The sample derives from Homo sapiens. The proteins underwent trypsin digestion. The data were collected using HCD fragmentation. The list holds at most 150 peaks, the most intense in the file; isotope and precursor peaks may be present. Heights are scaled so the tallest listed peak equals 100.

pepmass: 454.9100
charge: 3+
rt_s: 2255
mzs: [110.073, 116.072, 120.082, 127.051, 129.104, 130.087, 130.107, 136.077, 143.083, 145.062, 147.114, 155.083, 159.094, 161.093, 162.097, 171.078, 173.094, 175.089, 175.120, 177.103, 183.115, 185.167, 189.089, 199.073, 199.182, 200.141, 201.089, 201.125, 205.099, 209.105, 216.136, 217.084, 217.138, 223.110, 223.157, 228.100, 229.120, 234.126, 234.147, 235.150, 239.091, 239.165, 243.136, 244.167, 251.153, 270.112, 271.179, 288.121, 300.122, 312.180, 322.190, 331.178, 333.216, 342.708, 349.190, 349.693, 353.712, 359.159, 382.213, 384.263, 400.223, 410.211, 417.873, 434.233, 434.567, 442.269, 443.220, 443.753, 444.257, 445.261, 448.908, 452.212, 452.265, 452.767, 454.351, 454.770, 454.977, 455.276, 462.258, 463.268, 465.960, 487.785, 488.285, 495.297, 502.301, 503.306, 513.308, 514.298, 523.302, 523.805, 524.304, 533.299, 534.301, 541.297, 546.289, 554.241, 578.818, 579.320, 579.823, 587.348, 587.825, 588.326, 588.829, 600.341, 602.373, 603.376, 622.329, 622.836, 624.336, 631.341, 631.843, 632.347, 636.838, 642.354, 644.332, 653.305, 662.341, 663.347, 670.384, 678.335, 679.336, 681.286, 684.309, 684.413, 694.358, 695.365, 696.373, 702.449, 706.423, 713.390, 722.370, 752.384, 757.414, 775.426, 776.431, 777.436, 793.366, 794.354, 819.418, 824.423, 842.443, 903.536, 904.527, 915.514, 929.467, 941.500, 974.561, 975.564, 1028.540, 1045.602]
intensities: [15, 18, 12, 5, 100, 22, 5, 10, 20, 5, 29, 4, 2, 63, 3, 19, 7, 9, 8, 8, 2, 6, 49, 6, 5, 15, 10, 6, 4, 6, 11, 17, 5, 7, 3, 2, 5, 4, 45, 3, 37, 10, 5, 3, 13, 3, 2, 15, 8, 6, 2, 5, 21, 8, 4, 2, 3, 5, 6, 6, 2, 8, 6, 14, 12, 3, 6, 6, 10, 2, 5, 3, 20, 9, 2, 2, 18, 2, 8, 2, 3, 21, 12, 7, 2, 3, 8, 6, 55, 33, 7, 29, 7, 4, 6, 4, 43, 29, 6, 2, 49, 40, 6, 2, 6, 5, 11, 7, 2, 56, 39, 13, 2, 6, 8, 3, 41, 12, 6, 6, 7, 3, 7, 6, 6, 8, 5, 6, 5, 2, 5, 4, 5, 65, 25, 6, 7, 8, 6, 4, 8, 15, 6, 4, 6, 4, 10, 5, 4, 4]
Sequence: TSEAAKLEAEVSK
ID confidence: 0.90
Molecular formula: C57H99N15O23 | Calculated mass: 1361.7038 Da | Precursor error: +3.2 ppm | Bond coverage: 12 of 12 | From protein: Cytoplasmic dynein 2 heavy chain 1 (DYNC2H1, Q8NCM8) | Protein positions: 3152-3164 | Taxon: Homo sapiens | Observed mass: 1361.708 Da
Fragment assignments: 129.10 y1-H2O; 130.09 y1-NH3; 130.11 y1-H2O isotope; 143.08 int(AA); 147.11 y1; 161.09 a2; 162.10 a2 isotope; 171.08 b2-H2O; 173.09 int(EA-CO); 189.09 b2; 199.07 int(SE-H2O); 200.14 int(AK); 201.09 int(EA); 201.13 int(EV-CO); 216.14 y2-H2O; 217.08 int(SE); 229.12 int(EV); 234.15 y2; 235.15 y2 isotope; 243.14 int(LE); 270.11 int(SEA-H2O); 271.18 int(AAK); 288.12 int(SEA); 300.12 b3-H2O; 333.22 y3; 359.16 int(SEAA); 384.26 int(AAKL); 400.22 int(EAAK); 442.27 int(AKLE); 443.22 int(LEAE); 443.75 y8-NH3++; 448.91 precursor-H2O+++; 452.27 y8++; 452.77 y8++ isotope; 462.26 y4; 487.79 y9++; 488.29 y9++ isotope; 514.30 y10-H2O++; 523.30 y10++; 523.81 y10++ isotope; 524.30 y10++ 2nd isotope; 533.30 y5; 534.30 y5 isotope; 578.82 y11-H2O++; 579.32 y11-H2O++ isotope; 579.82 y11-H2O++ 2nd isotope; 587.83 y11++; 588.33 y11++ isotope; 588.83 y11++ 2nd isotope; 622.33 y12-H2O++; 622.84 y12-H2O++ isotope; 631.34 y12++; 631.84 y12++ isotope; 632.35 y12++ 2nd isotope; 644.33 y6-H2O; 662.34 y6; 663.35 y6 isotope; 757.41 y7-H2O; 775.43 y7; 776.43 y7 isotope; 777.44 y7 2nd isotope; 974.56 y9; 975.56 y9 isotope; 1045.60 y10